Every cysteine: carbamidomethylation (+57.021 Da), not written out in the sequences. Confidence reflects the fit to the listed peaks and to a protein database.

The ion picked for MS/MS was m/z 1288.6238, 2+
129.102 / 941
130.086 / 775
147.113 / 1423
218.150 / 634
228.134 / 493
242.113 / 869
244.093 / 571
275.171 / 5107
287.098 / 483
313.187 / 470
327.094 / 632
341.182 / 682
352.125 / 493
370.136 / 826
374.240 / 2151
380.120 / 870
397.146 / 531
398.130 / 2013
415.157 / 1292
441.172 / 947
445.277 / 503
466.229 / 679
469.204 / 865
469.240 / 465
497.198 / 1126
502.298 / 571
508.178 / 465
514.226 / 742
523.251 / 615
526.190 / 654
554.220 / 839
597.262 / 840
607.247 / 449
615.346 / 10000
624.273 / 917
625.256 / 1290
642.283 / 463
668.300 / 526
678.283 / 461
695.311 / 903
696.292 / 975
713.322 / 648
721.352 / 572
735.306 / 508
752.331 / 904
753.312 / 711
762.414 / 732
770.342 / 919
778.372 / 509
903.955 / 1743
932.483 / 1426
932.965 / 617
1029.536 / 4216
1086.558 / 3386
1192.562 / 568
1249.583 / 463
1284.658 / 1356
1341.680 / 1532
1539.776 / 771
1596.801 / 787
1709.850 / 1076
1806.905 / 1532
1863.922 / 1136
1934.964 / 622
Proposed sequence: GNDGAVGAAGPP(ox)GPTGPTGPP(ox)GFP(ox)GAVGAK
Assignment confidence: 0.75
Not ruled out: none
Annotation:
ion	m/z
y7	615.346
y3	275.171
y11	1029.536
y12	1086.558
y4	374.240
b5-NH3	398.130
y20 2+	903.955
y15	1341.680
y20	1806.905
y10	932.483
y1	147.113
y14	1284.658
b5	415.157
b8-NH3	625.256
y21	1863.922
b6-NH3	497.198
y19	1709.850
b9-NH3	696.292
y1-H2O	129.102
b10	770.342
b8-H2O	624.273
b10-H2O	752.331
b9-H2O	695.311
internal P(ox)GA	242.113
b7-NH3	554.220
y18	1596.801
y1-NH3	130.086
y17	1539.776
b6	514.226
y8	762.414
b10-NH3	753.312
internal P(ox)GAV	341.182
internal PP(ox)GPT	466.229
b9	713.322
y2	218.150
b4-NH3	327.094
y22	1934.964
internal PP(ox)GPTG	523.251
internal DGA	244.093
y6	502.298
b5-H2O	397.146
y5	445.277
internal GAV	228.134
b3	287.098
internal P(ox)GAVGA	469.240
b8	642.283

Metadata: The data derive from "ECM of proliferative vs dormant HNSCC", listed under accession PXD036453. Species in the dataset: Homo sapiens and Mus musculus. The sample: strain: HEp3; material: tumor xenograft; health: head and neck squamous cell carcinoma; tumor state: proliferative; extract: decellularized ECM-enriched insoluble fraction. Protease used: trypsin. Data acquired on LTQ Orbitrap Velos.